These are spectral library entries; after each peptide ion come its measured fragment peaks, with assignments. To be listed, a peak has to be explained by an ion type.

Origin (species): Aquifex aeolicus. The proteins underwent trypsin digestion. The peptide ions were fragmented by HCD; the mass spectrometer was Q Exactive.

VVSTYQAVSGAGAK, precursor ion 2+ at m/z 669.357
171.15 100 a2+
187.11 7 VS internal
199.14 50 b2+
265.12 6 TY internal
268.17 9 b3-H2O+
275.17 8 y3+
286.18 8 b3+
292.13 12 YQ internal
369.21 14 b4-H2O+
403.23 18 y5+
451.22 4 VSTY internal
476.25 8 y10++
490.26 51 y6+
589.33 36 y7+
660.37 61 y8+
770.42 5 y9-H2O+
771.40 17 y9-NH3+
788.42 51 y9+
951.49 42 y10+
1103.54 10 b12-NH3+
1121.56 6 y12-H2O+
1139.57 100 y12+
Assignment confidence: confident

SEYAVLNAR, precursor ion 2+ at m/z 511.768
158.09 24 y1-NH3+
175.12 93 y1+
189.09 57 a2+
217.08 63 b2+
246.16 25 y2+
360.20 20 y3+
456.26 35 y4-NH3+
473.29 63 y4+
555.33 22 y5-NH3+
572.35 57 y5+
643.39 100 y6+
806.45 81 y7+
Assignment confidence: confident